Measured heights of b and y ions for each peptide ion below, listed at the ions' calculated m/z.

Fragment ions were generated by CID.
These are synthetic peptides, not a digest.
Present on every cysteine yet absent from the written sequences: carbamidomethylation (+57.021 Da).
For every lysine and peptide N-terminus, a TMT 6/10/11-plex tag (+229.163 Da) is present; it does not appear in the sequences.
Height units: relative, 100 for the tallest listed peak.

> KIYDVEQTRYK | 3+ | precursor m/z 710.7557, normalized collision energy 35
376.276 | 6.00 (y1)
398.748 | 1.00 (y4^2+)
432.291 | 2.00 (b3^2+)
462.777 | 14.00 (y5^2+)
489.805 | 23.00 (b4^2+)
527.298 | 2.00 (y6^2+)
539.339 | 12.00 (y2)
576.832 | 100.00 (y7^2+)
587.428 | 7.00 (b1)
603.860 | 4.00 (b6^2+)
634.346 | 2.00 (y8^2+)
667.890 | 6.00 (b7^2+)
700.512 | 4.00 (b2)
718.414 | 1.00 (b8^2+)
772.420 | 8.00 (y10^2+)
796.488 | 9.00 (y4)
863.576 | 3.00 (b3)
877.996 | 4.00 (b10^2+)
924.546 | 2.00 (y5)
978.602 | 70.02 (b4)
1053.589 | 2.00 (y6)
1077.671 | 1.00 (b5)
1152.657 | 4.00 (y7)
1206.714 | 6.00 (b6)
1267.684 | 2.00 (y8)

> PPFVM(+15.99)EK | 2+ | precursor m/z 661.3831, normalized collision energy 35
327.223 | 3.00 (b1)
376.276 | 100.00 (y1)
424.276 | 2.00 (b2)
449.749 | 1.00 (y5^2+)
498.275 | 2.00 (y6^2+)
505.318 | 23.00 (y2)
571.344 | 29.00 (b3)
652.354 | 68.02 (y3)
670.413 | 38.99 (b4)
751.422 | 13.00 (y4)
817.448 | 7.00 (b5)
898.491 | 4.00 (y5)
946.491 | 34.01 (b6)
995.543 | 52.00 (y6)

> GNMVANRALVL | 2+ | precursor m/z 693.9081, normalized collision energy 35
343.221 | 6.00 (y6^2+)
486.766 | 12.00 (b7^2+)
522.285 | 48.00 (b8^2+)
571.393 | 1.00 (y5)
578.827 | 100.00 (b9^2+)
628.361 | 91.02 (b10^2+)
972.525 | 1.00 (b7)
1043.562 | 5.00 (b8)
1156.646 | 7.00 (b9)

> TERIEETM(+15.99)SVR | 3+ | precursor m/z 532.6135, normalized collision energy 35
308.684 | 33.33 (b3^2+)
429.748 | 66.65 (b5^2+)
494.269 | 33.33 (b6^2+)
661.827 | 66.65 (b9^2+)
711.361 | 100.00 (b10^2+)

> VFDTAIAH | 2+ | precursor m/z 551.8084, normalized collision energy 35
156.077 | 5.00 (y1)
227.114 | 22.00 (y2)
329.239 | 3.00 (b1)
340.198 | 3.00 (y3)
411.235 | 2.00 (y4)
476.307 | 2.00 (b2)
512.283 | 25.00 (y5)
591.334 | 35.01 (b3)
692.382 | 4.00 (b4)
763.419 | 35.01 (b5)
774.378 | 2.00 (y7)
876.503 | 52.00 (b6)
947.540 | 100.00 (b7)

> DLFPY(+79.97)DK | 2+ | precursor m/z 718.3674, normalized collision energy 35
345.197 | 27.00 (b1)
376.276 | 34.01 (y1)
416.196 | 1.00 (y4^2+)
458.281 | 34.01 (b2)
489.730 | 1.00 (y5^2+)
491.303 | 1.00 (y2)
605.350 | 87.01 (b3)
702.402 | 1.00 (b4)
734.332 | 2.00 (y3)
831.385 | 100.00 (y4)
978.453 | 43.99 (y5)
1060.459 | 34.01 (b6)
1091.538 | 15.00 (y6)

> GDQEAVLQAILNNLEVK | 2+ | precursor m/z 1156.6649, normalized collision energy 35
376.276 | 60.01 (y1)
402.219 | 39.99 (b2)
475.344 | 39.99 (y2)
604.387 | 20.00 (y3)
659.320 | 39.99 (b4)
717.471 | 39.99 (y4)
730.357 | 79.98 (b5)
829.425 | 100.00 (b6)
831.514 | 60.01 (y5)
942.509 | 79.98 (b7)
945.557 | 39.99 (y6)
956.059 | 60.01 (y15^2+)
1058.641 | 60.01 (y7)
1070.568 | 79.98 (b8)
1141.605 | 39.99 (b9)
1242.762 | 39.99 (y9)
1254.689 | 60.01 (b10)
1367.773 | 20.00 (b11)
1370.820 | 20.00 (y10)
1483.905 | 39.99 (y11)

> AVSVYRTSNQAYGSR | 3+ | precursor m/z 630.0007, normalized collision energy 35
482.236 | 33.33 (y4)
553.273 | 33.33 (y5)
586.376 | 66.65 (b4)
668.365 | 33.33 (b10^2+)
703.883 | 100.00 (b11^2+)
785.415 | 33.33 (b12^2+)
794.397 | 66.65 (y14^2+)
813.925 | 33.33 (b13^2+)
857.442 | 66.65 (b14^2+)
983.454 | 33.33 (y9)

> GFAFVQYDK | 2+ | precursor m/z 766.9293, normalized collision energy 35
287.192 | 12.00 (b1)
376.276 | 100.00 (y1)
434.260 | 26.00 (b2)
491.303 | 16.00 (y2)
505.297 | 37.01 (b3)
652.366 | 62.01 (b4)
654.366 | 33.01 (y3)
751.434 | 37.99 (b5)
782.425 | 26.00 (y4)
879.493 | 34.01 (b6)
881.493 | 37.99 (y5)
1028.561 | 28.00 (y6)
1042.556 | 13.00 (b7)
1099.599 | 21.00 (y7)
1157.583 | 89.01 (b8)
1246.667 | 6.00 (y8)

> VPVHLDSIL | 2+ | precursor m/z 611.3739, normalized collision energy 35
329.239 | 7.50 (b1)
332.218 | 15.00 (y3)
388.255 | 15.00 (b5^2+)
445.768 | 82.52 (b6^2+)
447.245 | 2.50 (y4)
489.285 | 100.00 (b7^2+)
525.360 | 15.00 (b3)
545.827 | 39.99 (b8^2+)
560.329 | 7.50 (y5)
662.419 | 12.50 (b4)
697.388 | 7.50 (y6)
775.503 | 10.00 (b5)
893.509 | 7.50 (y8)

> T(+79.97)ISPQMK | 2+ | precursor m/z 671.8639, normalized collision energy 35
366.717 | 5.00 (y4^2+)
376.276 | 48.00 (y1)
410.233 | 2.00 (y5^2+)
411.184 | 25.00 (b1)
466.775 | 2.00 (y6^2+)
507.316 | 13.00 (y2)
524.268 | 5.00 (b2)
611.300 | 22.00 (b3)
635.375 | 8.00 (y3)
708.353 | 5.00 (b4)
732.428 | 100.00 (y4)
819.460 | 54.00 (y5)
836.412 | 5.00 (b5)
932.544 | 60.99 (y6)
967.452 | 27.00 (b6)

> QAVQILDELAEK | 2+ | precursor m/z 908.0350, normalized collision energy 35
358.229 | 38.99 (b1)
376.276 | 37.99 (y1)
429.266 | 48.00 (b2)
505.318 | 30.00 (y2)
528.334 | 56.98 (b3)
576.355 | 37.01 (y3)
656.393 | 81.01 (b4)
689.440 | 37.01 (y4)
769.477 | 62.99 (b5)
818.482 | 100.00 (y5)
882.561 | 37.99 (b6)
933.509 | 43.99 (y6)
997.588 | 98.00 (b7)
1046.593 | 73.00 (y7)
1126.631 | 36.01 (b8)
1159.677 | 38.99 (y8)
1239.715 | 26.00 (b9)
1287.736 | 42.99 (y9)
1310.752 | 22.00 (b10)
1386.804 | 29.00 (y10)
1439.794 | 29.00 (b11)
1457.841 | 39.99 (y11)

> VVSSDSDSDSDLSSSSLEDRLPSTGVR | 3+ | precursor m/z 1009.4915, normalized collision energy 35
329.239 | 12.79 (b1)
331.209 | 2.33 (y3)
428.307 | 11.63 (b2)
432.257 | 1.16 (y4)
443.267 | 33.72 (y8^2+)
500.780 | 17.44 (y9^2+)
515.339 | 6.98 (b3)
519.289 | 1.16 (y5)
602.371 | 4.65 (b4)
616.341 | 19.76 (y6)
665.360 | 4.65 (y12^2+)
708.876 | 2.33 (y13^2+)
717.398 | 44.19 (b5)
729.425 | 12.79 (y7)
752.392 | 4.65 (y14^2+)
795.908 | 5.81 (y15^2+)
804.430 | 4.65 (b6)
852.450 | 55.81 (y16^2+)
885.526 | 10.47 (y8)
909.963 | 6.98 (y17^2+)
919.457 | 45.34 (b7)
953.479 | 100.00 (y18^2+)
1000.553 | 6.98 (y9)
1054.509 | 68.60 (y20^2+)
1112.022 | 5.81 (y21^2+)
1121.516 | 36.04 (b9)
1129.596 | 1.16 (y10)
1149.525 | 10.47 (b20^2+)
1155.538 | 59.33 (y22^2+)
1206.067 | 8.14 (b21^2+)
1208.548 | 4.65 (b10)
1213.052 | 2.33 (y23^2+)
1254.593 | 1.16 (b22^2+)
1256.568 | 6.98 (y24^2+)
1298.109 | 2.33 (b23^2+)
1300.084 | 20.94 (y25^2+)
1323.575 | 31.40 (b11)
1348.633 | 2.33 (b24^2+)
1349.618 | 33.72 (y26^2+)
1377.144 | 9.30 (b25^2+)
1416.744 | 1.16 (y13)
1426.678 | 16.28 (b26^2+)
1436.659 | 27.91 (b12)
1523.691 | 1.16 (b13)
1703.892 | 2.33 (y16)
1784.787 | 1.16 (b16)

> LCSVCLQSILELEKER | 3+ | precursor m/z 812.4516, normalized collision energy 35
304.162 | 2.00 (y2)
331.213 | 15.00 (y3^2+)
343.254 | 14.00 (b1)
395.735 | 1.00 (y4^2+)
452.277 | 23.00 (y5^2+)
503.285 | 15.00 (b2)
516.798 | 6.00 (y6^2+)
573.340 | 11.00 (y7^2+)
590.317 | 18.01 (b3)
629.882 | 7.00 (y8^2+)
661.419 | 26.00 (y3)
673.398 | 17.00 (y9^2+)
689.385 | 49.00 (b4)
737.427 | 15.00 (y10^2+)
790.462 | 36.01 (y4)
793.969 | 100.00 (y11^2+)
849.416 | 58.01 (b5)
873.985 | 23.00 (y12^2+)
903.546 | 32.01 (y5)
923.519 | 12.00 (y13^2+)
962.500 | 32.01 (b6)
967.035 | 25.00 (y14^2+)
1032.589 | 38.99 (y6)
1047.050 | 81.98 (y15^2+)
1066.597 | 18.99 (b14^2+)
1090.559 | 21.00 (b7)
1131.118 | 77.00 (b15^2+)
1145.673 | 50.00 (y7)
1177.591 | 14.00 (b8)
1258.757 | 11.00 (y8)
1290.675 | 6.00 (b9)
1345.789 | 21.00 (y9)
1403.759 | 6.00 (b10)
1473.847 | 6.00 (y10)
1532.801 | 9.00 (b11)
1586.932 | 4.00 (y11)
1645.885 | 1.00 (b12)
1746.962 | 3.00 (y12)
1774.928 | 6.00 (b13)